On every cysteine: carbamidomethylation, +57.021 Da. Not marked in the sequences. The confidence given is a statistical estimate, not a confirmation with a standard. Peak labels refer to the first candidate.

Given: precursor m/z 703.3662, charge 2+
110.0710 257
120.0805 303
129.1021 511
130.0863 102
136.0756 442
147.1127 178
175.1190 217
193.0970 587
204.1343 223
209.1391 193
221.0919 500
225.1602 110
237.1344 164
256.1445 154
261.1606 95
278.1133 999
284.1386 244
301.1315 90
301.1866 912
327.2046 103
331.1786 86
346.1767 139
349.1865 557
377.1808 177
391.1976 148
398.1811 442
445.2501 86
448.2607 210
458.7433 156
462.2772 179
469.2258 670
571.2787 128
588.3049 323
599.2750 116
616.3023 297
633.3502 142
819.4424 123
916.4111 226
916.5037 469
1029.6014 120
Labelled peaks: y1 +K 147.1127; y2 +G 204.1343; y3 +P 301.1866; y4 +F 448.2607; y8²⁺ 458.7433; b3 +[Carbamyl]-YGI 377.1808; y1-H2O 129.1021; y1-NH3 130.0863; y6-NH3 616.3023; a3 349.1865; int PWN 398.1811; imm F 120.0805; imm Y 136.0756
Peptide: [Carbamyl]-YGIIPWNAFPGK [99%]
Modified residues: carbamylation on the N-terminus; Elemental formula: C69H96N16O16; Calculated mass: 1404.7190 Da; Precursor mass error: -0.8 ppm; Protein match: Neuronal membrane glycoprotein M6-b (GPM6B, Q13491); Protein's organism: Homo sapiens; Neutral mass: 1404.718 Da

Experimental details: The origin of the sample is Homo sapiens. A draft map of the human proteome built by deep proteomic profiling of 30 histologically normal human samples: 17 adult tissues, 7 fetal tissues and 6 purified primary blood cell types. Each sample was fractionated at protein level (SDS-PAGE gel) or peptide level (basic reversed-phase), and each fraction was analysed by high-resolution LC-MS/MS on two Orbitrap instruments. Sample conditions: clinical group: histologically normal; time: adult; material: frontal cortex; extract: basic reversed-phase peptide fractionation; method: basic reversed-phase fractionation, LTQ Orbitrap Elite; fraction: 20. Acquired with HCD fragmentation.